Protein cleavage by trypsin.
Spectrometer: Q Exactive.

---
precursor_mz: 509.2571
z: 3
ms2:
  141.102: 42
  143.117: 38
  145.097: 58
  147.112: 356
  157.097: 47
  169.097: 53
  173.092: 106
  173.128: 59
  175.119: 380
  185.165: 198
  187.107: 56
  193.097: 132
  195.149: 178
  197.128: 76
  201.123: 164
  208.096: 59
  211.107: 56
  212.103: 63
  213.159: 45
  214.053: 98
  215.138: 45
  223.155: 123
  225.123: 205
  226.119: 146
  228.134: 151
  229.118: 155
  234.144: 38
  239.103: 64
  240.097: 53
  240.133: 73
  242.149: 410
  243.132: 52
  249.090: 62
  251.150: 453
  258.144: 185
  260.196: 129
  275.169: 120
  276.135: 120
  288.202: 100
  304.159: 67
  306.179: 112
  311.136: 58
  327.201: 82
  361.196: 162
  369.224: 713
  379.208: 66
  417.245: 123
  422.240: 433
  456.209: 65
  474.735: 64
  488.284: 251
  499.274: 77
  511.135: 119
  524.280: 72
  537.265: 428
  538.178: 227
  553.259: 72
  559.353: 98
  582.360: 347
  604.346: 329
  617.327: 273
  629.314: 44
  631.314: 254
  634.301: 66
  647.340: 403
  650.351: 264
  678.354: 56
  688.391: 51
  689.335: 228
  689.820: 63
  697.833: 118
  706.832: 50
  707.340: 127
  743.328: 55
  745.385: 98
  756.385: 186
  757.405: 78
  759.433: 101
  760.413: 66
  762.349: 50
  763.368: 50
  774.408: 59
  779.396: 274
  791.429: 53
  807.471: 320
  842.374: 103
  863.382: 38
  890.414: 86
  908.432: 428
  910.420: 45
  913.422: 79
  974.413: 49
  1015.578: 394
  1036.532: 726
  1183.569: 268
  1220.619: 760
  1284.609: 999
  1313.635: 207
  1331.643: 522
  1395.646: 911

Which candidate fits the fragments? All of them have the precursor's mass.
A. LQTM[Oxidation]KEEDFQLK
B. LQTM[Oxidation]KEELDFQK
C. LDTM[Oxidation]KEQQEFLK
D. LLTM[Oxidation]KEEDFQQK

LQTM[Oxidation]KEELDFQK, listed as B. Match counts for b and y ions: 10 for A, 12 for B, 4 for C and 3 for D.

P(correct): 0.99
Ion assignments:
147.112 → y1
225.123 → b2-NH3
242.149 → b2
258.144 → y2-NH3
275.169 → y2
422.240 → y3
537.265 → y4
634.301 → y10-NH3^2
650.351 → y5
697.833 → y11-H2O^2
706.832 → y11^2
779.396 → y6
890.414 → y7-H2O
908.432 → y7
1036.532 → y8
1183.569 → y9
1220.619 → y10-CH4SO
1284.609 → y10
1395.646 → y11-NH3